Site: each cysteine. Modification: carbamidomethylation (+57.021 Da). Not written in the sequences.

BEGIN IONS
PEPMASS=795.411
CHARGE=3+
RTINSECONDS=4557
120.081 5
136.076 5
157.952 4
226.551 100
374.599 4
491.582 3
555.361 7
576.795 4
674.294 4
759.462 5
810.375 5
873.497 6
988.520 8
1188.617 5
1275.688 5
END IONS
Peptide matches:
- QQAAATEQPALSTVDNGFPVLAR	strong, 90%
Mods: none; Chemical formula: C103H166N30O35; Cleavages seen: 6 of 22; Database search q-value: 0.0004; Source protein: Meiotically up-regulated protein Msb1/Mug8 domain-containing protein (FOMPIDRAFT_1060869, S8E7G0); Protein positions: 440-462; Neutral mass: 2383.211 Da; Order not shown by the fragments: Q1-L11, T13-V14, G17-F18, P19-R23
Assigned peaks: F immonium = 120.081 | y5 = 555.361 | y7 = 759.462 | b8-H2O = 810.375 | y8 = 873.497 | y9 = 988.520 | y11 = 1188.617 | y12 = 1275.688

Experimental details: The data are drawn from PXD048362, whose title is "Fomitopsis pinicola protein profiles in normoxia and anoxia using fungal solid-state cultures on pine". The sample derives from Fomitopsis pinicola. Protease for the digest: trypsin. Analysis was carried out on Orbitrap Exploris 480.